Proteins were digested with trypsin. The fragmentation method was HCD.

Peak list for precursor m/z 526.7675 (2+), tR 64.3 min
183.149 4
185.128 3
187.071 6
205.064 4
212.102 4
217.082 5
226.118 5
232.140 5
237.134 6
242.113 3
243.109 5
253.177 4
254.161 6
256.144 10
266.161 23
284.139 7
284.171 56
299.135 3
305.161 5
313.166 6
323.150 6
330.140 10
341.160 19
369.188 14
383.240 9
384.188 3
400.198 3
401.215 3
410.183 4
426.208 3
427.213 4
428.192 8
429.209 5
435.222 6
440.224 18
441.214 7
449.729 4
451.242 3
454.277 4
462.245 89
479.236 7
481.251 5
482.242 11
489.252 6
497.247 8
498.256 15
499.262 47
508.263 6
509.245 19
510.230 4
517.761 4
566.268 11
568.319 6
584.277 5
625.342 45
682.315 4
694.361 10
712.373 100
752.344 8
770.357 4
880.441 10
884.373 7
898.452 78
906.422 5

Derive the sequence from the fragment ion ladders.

The 2+ precursor at m/z 526.7675 corresponds to a neutral mass of 1051.520 Da.

y series (read from the C-terminus; start 19.018, water plus a proton):
y2 284.171: +265.153 = a gap that may be H + K (this step gives no order)
y3 383.240: +99.069 = V
y4 454.277: +71.037 = A
y5 568.319: +114.042 = N
y6 625.342: +57.023 = G
y7 712.373: +87.031 = S
y8 898.452: +186.079 = W
Delta (MH+ - last y): 154.08 = a gap that may be G + P (this step gives no order)

Reading from the N-terminal end, the b series starts at a proton (1.007):
b(n) 341.160: +340.153 = a gap that this step does not resolve
b(n) 428.192: +87.032 = S
b(n) 906.422: +478.230 = a gap that this step does not resolve
Spacing between the final b ion and MH+ minus water: 128.10 = K

Joining the ladders at b 906.422 and y 284.171: 137.06 = H

Partial sequence: {154.08}WSGNAVHK.

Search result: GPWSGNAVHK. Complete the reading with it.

GP accounts for the 154.08 gap (calc. 154.074).
Calculated mass 1051.520 Da; observed 1051.520 Da.

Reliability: 0.99
Fragment annotation: 284.171: y2 | 383.240: y3 | 454.277: y4 | 568.319: y5 | 625.342: y6 | 712.373: y7 | 898.452: y8 | 449.729: y8^2 | 498.256: y9^2 | 341.160: b3 | 428.192: b4 | 906.422: b9 | 266.161: y2-H2O | 694.361: y7-H2O | 880.441: y8-H2O | 441.214: y8-NH3^2 | 489.252: y9-H2O^2 | 323.150: b3-H2O | 410.183: b4-H2O | 313.166: a3 | 400.198: a4 | 517.761: precursor-H2O^2 | 237.134: int(VH) | 243.109: int(GNA) | 256.144: int(PW-CO) | 284.139: int(PW) | 330.140: int(SGNA)